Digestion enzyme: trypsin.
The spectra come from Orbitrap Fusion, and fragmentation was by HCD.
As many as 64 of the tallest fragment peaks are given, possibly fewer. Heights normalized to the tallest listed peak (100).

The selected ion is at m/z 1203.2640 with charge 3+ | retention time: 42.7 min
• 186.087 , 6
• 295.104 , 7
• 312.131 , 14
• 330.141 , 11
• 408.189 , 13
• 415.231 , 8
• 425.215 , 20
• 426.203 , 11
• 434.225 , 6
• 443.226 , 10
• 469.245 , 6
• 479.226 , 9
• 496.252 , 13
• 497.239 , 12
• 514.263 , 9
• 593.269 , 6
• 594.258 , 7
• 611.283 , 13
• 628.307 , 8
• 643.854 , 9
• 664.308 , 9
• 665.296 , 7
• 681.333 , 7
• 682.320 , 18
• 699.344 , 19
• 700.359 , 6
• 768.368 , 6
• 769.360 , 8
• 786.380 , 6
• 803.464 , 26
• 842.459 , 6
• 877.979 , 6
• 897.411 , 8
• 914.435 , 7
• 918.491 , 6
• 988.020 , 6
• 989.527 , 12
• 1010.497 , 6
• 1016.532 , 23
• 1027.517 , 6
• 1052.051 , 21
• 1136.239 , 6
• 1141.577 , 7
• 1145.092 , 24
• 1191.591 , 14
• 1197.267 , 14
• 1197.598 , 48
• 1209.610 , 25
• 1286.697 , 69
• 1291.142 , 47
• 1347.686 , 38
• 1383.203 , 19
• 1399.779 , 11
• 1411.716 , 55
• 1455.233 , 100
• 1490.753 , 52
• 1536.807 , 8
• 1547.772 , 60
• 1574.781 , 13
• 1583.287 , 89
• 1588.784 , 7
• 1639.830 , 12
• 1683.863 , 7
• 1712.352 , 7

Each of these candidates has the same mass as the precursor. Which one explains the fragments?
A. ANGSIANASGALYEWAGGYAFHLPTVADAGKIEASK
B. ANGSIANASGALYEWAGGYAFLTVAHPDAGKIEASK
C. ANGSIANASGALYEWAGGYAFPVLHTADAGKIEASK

A, which is ANGSIANASGALYEWAGGYAFHLPTVADAGKIEASK.

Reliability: high
Assigned peaks: 186.09 is b2 | 312.13 is b4-H2O | 330.14 is b4 | 415.23 is a5 | 425.22 is b5-H2O | 426.20 is b5-NH3 | 434.23 is y4 | 443.23 is b5 | 496.25 is b6-H2O | 497.24 is b6-NH3 | 514.26 is b6 | 611.28 is b7-NH3 | 628.31 is b7 | 643.85 is y13++ | 681.33 is b8-H2O | 682.32 is b8-NH3 | 699.34 is b8 | 768.37 is b9-H2O | 786.38 is b9 | 803.46 is y8 | 842.46 is y16++ | 877.98 is y17++ | 897.41 is b11-NH3 | 914.44 is b11 | 918.49 is y9 | 988.02 is y19++ | 989.53 is y10 | 1010.50 is b12-NH3 | 1016.53 is y20++ | 1027.52 is b12 | 1052.05 is y21++ | 1141.58 is y34+++ | 1145.09 is y22++ | 1197.27 is precursor-H2O+++ | 1197.60 is precursor-NH3+++ | 1209.61 is y23++ | 1286.70 is y13 | 1291.14 is y24++ | 1347.69 is y25++ | 1383.20 is y26++ | 1399.78 is y14 | 1411.72 is y27++ | 1455.23 is y28++ | 1490.75 is y29++ | 1547.77 is y30++ | 1574.78 is y31-NH3++ | 1583.29 is y31++ | 1639.83 is y32++